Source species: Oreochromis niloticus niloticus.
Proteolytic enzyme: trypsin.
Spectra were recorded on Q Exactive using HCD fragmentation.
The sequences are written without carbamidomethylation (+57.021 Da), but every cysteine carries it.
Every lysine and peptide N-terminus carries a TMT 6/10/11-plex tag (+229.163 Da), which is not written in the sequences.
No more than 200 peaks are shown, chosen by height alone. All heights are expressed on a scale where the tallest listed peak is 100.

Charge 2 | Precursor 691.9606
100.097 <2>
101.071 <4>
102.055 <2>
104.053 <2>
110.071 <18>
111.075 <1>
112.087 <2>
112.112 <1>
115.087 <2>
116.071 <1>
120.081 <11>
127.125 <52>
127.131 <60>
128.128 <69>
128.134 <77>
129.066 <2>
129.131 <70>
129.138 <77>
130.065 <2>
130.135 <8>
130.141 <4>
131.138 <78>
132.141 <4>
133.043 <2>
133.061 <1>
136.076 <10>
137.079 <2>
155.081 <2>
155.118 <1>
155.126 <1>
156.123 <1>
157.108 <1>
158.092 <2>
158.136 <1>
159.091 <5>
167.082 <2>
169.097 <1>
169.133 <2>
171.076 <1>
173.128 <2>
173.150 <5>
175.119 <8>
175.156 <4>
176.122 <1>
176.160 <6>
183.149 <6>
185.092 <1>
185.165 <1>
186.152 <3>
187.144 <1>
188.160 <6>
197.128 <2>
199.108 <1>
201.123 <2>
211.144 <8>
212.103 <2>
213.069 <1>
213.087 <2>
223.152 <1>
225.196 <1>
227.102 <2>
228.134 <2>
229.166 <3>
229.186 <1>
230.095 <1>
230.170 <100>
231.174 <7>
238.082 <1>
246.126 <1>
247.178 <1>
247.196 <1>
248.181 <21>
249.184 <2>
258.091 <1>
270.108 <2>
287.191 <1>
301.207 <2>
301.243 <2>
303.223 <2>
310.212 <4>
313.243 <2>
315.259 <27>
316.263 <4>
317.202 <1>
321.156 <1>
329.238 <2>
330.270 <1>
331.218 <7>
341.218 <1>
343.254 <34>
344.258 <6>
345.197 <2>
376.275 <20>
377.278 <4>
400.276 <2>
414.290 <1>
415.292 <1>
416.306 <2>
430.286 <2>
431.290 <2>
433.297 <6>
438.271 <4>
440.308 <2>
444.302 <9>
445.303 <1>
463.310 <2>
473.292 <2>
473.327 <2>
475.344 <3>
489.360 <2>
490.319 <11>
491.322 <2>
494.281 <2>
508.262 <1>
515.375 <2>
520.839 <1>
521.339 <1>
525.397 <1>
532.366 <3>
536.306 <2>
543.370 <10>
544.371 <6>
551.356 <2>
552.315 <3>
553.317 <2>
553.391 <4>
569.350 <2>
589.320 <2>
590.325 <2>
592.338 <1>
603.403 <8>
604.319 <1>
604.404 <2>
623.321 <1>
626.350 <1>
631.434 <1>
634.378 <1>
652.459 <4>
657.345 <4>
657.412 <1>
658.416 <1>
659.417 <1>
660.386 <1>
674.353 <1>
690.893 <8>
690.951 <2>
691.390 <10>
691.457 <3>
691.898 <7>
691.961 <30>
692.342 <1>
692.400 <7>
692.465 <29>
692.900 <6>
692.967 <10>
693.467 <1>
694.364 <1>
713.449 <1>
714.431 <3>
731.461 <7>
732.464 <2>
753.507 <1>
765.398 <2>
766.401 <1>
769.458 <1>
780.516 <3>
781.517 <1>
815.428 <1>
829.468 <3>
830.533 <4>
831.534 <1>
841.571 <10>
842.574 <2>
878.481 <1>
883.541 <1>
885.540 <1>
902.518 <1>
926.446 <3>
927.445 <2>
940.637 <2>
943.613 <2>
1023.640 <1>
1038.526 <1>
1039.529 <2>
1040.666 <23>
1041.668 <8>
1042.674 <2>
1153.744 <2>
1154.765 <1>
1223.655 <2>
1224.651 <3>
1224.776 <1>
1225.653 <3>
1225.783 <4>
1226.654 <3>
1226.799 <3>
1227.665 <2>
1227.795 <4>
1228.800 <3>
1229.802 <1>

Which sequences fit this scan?
  LPLVQINK: 99%

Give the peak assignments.
101.07 immonium Q, 127.13 reporter, 127.13 reporter, 128.13 reporter, 128.13 reporter, 129.13 reporter, 129.14 reporter, 130.14 reporter, 130.14 reporter, 131.14 reporter, 132.14 reporter isotope, 230.17 whole tag, 231.17 whole tag isotope, 310.21 PLV internal, 315.26 a1, 316.26 a1 isotope, 341.22 LVQ internal, 343.25 b1, 344.26 b1 isotope, 376.28 y1, 377.28 y1 isotope, 438.27 PLVQ internal, 440.31 b2, 473.29 y2-NH3, 490.32 y2, 491.32 y2 isotope, 520.84 y7++, 521.34 y7++ isotope, 525.40 a3, 551.36 PLVQI internal, 553.39 b3, 603.40 y3, 604.40 y3 isotope, 652.46 b4, 691.96 prec++, 692.47 prec++ isotope, 692.97 prec++ 2nd isotope, 693.47 prec++ 3rd isotope, 713.45 y4-H2O, 714.43 y4-NH3, 731.46 y4, 732.46 y4 isotope, 780.52 b5, 781.52 b5 isotope, 830.53 y5, 831.53 y5 isotope, 943.61 y6, 1023.64 y7-NH3, 1040.67 y7, 1041.67 y7 isotope, 1042.67 y7 2nd isotope

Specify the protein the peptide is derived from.
Alcohol dehydrogenase 6 (LOC100706008, A0A669EGP6), residues 354 to 361.